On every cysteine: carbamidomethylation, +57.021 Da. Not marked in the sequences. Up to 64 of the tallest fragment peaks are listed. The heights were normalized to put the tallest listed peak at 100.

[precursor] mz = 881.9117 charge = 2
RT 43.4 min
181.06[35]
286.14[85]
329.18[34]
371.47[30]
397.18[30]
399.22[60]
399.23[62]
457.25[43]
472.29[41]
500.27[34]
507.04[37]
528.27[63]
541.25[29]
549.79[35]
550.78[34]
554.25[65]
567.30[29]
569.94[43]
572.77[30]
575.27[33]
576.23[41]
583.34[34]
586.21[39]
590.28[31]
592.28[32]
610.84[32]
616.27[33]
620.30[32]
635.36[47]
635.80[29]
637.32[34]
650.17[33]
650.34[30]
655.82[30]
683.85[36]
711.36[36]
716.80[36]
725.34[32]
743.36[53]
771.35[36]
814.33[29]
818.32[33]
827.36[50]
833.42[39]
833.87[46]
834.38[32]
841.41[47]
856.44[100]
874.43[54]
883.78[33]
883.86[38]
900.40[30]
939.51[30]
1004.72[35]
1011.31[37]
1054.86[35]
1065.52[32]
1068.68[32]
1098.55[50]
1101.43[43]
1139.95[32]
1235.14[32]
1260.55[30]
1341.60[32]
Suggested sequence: DVALESQLQNMEVTDA (fairly confident)
Formula: C72H119N19O30S | Monoisotopic mass: 1761.8091 Da | Share of listed intensity explained: 20% | Backbone bonds with an ion: 6 of 15 | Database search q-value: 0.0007 | Observed mass: 1761.809 Da | Order taken from the database: D1-A3, S6-Q7, Q9-N10, M11-A16
Explained peaks: b8 (856.44) | b3 (286.14) | b5 (528.27) | b4 (399.22) | b7 (743.36) | b10 (1098.55) | a5 (500.27) | b7-18 (725.34) | b12-17 (1341.60)

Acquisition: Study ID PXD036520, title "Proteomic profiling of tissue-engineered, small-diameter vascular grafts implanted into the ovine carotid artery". organism=Ovis aries. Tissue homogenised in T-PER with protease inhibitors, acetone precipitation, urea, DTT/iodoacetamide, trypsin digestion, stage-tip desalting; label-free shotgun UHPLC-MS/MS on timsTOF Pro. Protease used: trypsin. Data acquired on timsTOF Pro.